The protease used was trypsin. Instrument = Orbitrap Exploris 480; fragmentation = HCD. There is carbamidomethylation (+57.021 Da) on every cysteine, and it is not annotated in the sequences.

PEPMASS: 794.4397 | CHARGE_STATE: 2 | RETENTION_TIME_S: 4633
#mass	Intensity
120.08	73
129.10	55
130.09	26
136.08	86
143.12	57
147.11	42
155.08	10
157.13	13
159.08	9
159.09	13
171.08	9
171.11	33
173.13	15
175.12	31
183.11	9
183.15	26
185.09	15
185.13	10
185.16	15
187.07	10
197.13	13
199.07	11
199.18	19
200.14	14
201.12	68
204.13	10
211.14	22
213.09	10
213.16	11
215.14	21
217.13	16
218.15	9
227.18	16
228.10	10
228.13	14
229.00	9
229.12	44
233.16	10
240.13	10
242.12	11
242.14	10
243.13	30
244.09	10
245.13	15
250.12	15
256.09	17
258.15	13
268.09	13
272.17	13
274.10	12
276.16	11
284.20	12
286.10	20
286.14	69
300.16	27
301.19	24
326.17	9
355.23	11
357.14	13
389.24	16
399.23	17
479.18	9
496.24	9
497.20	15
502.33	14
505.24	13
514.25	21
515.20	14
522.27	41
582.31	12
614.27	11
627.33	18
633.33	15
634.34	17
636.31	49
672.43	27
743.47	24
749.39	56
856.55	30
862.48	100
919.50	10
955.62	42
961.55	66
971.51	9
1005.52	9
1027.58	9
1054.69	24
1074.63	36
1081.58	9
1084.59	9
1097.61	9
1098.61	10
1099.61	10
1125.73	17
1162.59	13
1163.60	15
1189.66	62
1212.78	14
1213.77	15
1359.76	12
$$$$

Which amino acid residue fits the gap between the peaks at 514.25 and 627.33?
They sit 113.08 apart, and that matches leucine or isoleucine (L/I) (residue mass 113.08).

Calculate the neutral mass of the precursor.
1586.865 Da, the result of (m/z minus 1.00728) times 2.

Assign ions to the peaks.
136.08 imm. Y; 175.12 y1; 201.12 a2; 229.12 b2; 258.15 a3; 284.20 int. LGL; 286.14 b3; 496.24 b5-H2O; 505.24 y4-NH3; 514.25 b5; 522.27 y4; 627.33 b6; 636.31 y5; 749.39 y6; 862.48 y7; 961.55 y8; 1074.63 y9; 1189.66 y10; 1359.76 y12

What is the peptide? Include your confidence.
DLGLDLVLLNPSYR (prob. 99%)

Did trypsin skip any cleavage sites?
Missed sites: 0.

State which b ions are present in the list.
b2, b3, b5 and b6.